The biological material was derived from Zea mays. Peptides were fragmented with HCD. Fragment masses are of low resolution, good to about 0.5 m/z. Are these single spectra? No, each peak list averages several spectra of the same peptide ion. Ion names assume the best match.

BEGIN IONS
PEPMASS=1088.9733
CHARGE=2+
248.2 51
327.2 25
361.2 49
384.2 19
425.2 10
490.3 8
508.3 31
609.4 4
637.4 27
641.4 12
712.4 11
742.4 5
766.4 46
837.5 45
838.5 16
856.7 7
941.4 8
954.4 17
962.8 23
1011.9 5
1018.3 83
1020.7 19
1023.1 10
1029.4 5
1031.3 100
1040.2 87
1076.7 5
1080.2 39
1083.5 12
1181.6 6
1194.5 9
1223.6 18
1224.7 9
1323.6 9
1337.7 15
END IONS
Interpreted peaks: 425.2 y3 | 641.4 y5 | 712.4 y6 | 954.4 y9 | 1083.5 y10 | 1020.7 y18++ | 508.3 b4 | 637.4 b5 | 766.4 b6 | 837.5 b7 | 1223.6 b10 | 1337.7 b11 | 327.2 y3-H3PO4 | 742.4 y8-H3PO4 | 1194.5 y11-H2O | 1323.6 y12-NH3 | 248.2 b2-H2O | 361.2 b3-H2O | 490.3 b4-H2O | 1076.7 b9-H2O | 609.4 a5 | 1040.2 precursor-H3PO4++ | 1080.2 precursor-H2O++ | 838.5 b7 isotope | 1224.7 b10 isotope
Peptide matches:
1) HKLEEEAQEENGAADTT[Phospho]PK: likely
2) HKLEEEAQEENGAADT[Phospho]TPK: unlikely
The fragments leave the site open.